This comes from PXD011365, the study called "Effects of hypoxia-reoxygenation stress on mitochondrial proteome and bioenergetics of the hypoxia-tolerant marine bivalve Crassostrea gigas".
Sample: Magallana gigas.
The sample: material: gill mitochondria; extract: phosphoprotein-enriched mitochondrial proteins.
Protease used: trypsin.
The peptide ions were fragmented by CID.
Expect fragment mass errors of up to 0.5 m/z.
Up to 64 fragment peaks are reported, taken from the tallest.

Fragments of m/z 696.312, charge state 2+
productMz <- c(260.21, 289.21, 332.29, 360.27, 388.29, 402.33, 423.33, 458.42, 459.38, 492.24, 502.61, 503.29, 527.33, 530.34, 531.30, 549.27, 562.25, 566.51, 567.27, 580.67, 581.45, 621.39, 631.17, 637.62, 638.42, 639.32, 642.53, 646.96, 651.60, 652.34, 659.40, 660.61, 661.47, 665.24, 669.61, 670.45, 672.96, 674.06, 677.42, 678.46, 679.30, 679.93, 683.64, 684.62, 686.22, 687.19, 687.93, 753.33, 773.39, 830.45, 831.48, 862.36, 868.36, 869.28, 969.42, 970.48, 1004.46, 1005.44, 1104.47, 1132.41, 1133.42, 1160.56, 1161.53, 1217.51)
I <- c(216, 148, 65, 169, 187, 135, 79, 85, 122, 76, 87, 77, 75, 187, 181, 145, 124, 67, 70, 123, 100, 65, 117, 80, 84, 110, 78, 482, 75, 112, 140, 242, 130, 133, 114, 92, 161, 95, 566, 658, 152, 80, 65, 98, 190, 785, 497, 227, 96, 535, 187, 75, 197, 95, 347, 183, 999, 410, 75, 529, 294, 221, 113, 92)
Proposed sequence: AC(cam)GVC(pam)GNEQNIR, probability 90%
Modifications: carbamidomethylation on C2 and propionamide on C5
Share of listed intensity explained: 37%
Neutral mass: 1390.609 Da
Peak labels: y8 1004.46; precursor-H2O++ 687.19; y7 830.45; y8 isotope 1005.44; y10 1160.56; b4 388.29; y4 530.34; y7 isotope 831.48; a4 360.27; b3 289.21; y5 659.40; y3 402.33; b5 562.25; y10 isotope 1161.53; y6 773.39; b11 1217.51; b8 862.36; b10 1104.47